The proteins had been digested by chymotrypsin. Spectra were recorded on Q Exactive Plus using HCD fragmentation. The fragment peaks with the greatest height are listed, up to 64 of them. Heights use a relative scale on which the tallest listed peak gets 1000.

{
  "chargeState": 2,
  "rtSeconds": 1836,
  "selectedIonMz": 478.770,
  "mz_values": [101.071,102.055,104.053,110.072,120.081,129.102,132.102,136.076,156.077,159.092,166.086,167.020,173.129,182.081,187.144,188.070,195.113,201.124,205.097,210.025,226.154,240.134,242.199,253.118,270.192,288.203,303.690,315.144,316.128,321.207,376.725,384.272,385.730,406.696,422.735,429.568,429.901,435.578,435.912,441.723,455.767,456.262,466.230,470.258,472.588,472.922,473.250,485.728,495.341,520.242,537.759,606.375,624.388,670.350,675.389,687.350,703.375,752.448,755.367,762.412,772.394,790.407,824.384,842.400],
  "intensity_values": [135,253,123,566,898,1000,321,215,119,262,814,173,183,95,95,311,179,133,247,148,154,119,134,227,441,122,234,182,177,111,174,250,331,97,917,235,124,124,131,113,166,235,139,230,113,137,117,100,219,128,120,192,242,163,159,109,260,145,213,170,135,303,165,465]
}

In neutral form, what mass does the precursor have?
955.525 Da, where the mass equals 2 times (m/z − 1.00728).

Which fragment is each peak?
b2 270.192
imm. W 159.092
imm. E 102.055
y1 205.097
b5 624.388
b5-H2O++ 303.690
parent-NH3++ 470.258
b4 495.341
b5-H2O 606.375
y2-H2O 315.144
y2-NH3 316.128
b6++ 376.725
b6 752.448
imm. Q 101.071
a2 242.199
y5 687.350

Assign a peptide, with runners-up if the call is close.
- RIPKEQW (0.95)

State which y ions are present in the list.
y1 and y5.

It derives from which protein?
ATP-dependent 6-phosphofructokinase, muscle type (PFKM, P08237), residues 735 to 741; the same sequence is also encoded elsewhere (other genes: 2).

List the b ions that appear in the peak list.
b2, b4, b5 and b6.

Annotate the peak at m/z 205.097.
The annotation at m/z 205.097 is y1, which stands for the last residue (W), charge 1+.